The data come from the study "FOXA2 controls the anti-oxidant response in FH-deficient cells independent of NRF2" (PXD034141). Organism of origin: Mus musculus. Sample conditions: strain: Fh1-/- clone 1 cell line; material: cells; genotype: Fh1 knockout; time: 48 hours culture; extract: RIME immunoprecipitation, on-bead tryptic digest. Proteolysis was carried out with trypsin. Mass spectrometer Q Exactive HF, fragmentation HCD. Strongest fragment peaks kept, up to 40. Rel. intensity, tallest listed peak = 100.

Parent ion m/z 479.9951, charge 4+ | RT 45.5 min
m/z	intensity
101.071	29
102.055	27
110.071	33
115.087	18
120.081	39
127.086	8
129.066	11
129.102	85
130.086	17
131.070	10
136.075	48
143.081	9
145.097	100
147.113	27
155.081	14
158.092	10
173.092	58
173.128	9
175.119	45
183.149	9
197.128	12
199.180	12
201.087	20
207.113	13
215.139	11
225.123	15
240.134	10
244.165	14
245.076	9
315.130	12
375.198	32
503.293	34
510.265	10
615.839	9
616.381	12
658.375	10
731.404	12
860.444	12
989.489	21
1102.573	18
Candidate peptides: {"TAAENAEKIEDELKAER": "98%"}
PTMs: none
Molecular formula: C79H133N23O32
Error: +1.4 ppm
Protein match: Leucine-rich repeat flightless-interacting protein 2 (Lrrfip2, Q91WK0)
Residues: 357-373
Order not fixed by the main ion series: T1-A2, A3-E7, D11-E12, A15-E16
Peak annotations: 102.055 E immonium; 115.087 internal AA-CO; 143.081 internal AA; 145.097 a2; 155.081 b2-H2O; 158.092 y1-NH3; 173.092 b2; 175.119 y1; 201.087 internal AE; 245.076 internal ED; 315.130 internal AEN; 375.198 y3; 503.293 y4; 615.839 y10²⁺; 616.381 y5; 860.444 y7; 989.489 y8; 1102.573 y9